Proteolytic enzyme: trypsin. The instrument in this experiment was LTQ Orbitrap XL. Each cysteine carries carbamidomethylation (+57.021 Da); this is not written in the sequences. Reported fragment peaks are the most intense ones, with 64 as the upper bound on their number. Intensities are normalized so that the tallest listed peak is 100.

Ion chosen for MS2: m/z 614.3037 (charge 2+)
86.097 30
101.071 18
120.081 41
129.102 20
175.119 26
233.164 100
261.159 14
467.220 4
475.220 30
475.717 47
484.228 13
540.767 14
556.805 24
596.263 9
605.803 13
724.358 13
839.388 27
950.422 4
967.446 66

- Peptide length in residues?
  Peptide length = 9 residues.

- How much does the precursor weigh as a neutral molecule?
  1226.593 Da, which is the difference m/z − 1.00728 multiplied by 2.

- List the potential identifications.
  FIQDKEYER - 99%

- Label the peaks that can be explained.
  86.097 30 Imm-L/I
101.071 18 Imm-Q
120.081 41 Imm-F
129.102 20 ?
175.119 26 y1
233.164 100 a2
261.159 14 b2
467.220 4 y3
475.220 30 y7-H2O^2+
475.717 47 y7-NH3^2+
484.228 13 y7^2+
540.767 14 y8^2+
556.805 24 ?
596.263 9 y4
605.803 13 ?
724.358 13 y5
839.388 27 y6
950.422 4 y7-NH3
967.446 66 y7

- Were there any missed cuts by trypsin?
  n = 1; after K5.

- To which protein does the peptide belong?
  Alginate biosynthesis transcriptional regulatory protein AlgB (algB, Q88RJ6), residues 262 to 270.

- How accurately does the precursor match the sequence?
  Error in ppm: -0.2 (calculated m/z 614.3039).

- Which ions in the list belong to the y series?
  y1, y3, y4, y5, y6, y7 and y8.